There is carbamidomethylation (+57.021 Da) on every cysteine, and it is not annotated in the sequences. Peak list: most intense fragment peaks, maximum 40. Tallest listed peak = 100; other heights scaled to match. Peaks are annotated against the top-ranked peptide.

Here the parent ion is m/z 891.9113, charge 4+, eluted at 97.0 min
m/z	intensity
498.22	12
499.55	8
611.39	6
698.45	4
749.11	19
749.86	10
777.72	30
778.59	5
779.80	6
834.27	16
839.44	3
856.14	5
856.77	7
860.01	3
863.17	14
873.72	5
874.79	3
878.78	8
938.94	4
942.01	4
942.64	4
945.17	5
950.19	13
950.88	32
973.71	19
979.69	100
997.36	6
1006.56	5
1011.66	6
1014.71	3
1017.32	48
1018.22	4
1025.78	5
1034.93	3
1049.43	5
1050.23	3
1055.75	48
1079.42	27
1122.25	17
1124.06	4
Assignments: 749.11: y15++, 942.01: y19++, 950.88: y27+++, 979.69: y28+++ +S, 1017.32: y29+++ +L, 1055.75: y30+++ +D, 1079.42: y31+++ +A, 1122.25: y32+++ +E, 950.19: b17++, 498.22: b5-H2O, 777.72: b14++ or y16++, 834.27: y17++ or y24+++, 863.17: y25+++ or b8
Best hit: EAEADLSFDSYHSTQ[+0.9840]TDLGPSLGKPGETSPPDSK, 65%; alternatively EAEADLSFDSYHSTQTDLGPSLGKPGETSPPDSK via the M+1 peak, 10%
Deamidation and a 13C precursor both add about 1 Da.

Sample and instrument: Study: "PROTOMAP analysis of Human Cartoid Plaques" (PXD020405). Organism: Homo sapiens. The sample: material: carotid atherosclerotic plaque tissue; clinical group: carotid atherosclerosis; method: SDS-PAGE in-gel tryptic digest, label-free LC-MS/MS; fraction: gel band 4. The proteins were cleaved with trypsin. Fragmentation technique: CID. Fragment tolerance: 0.5 m/z.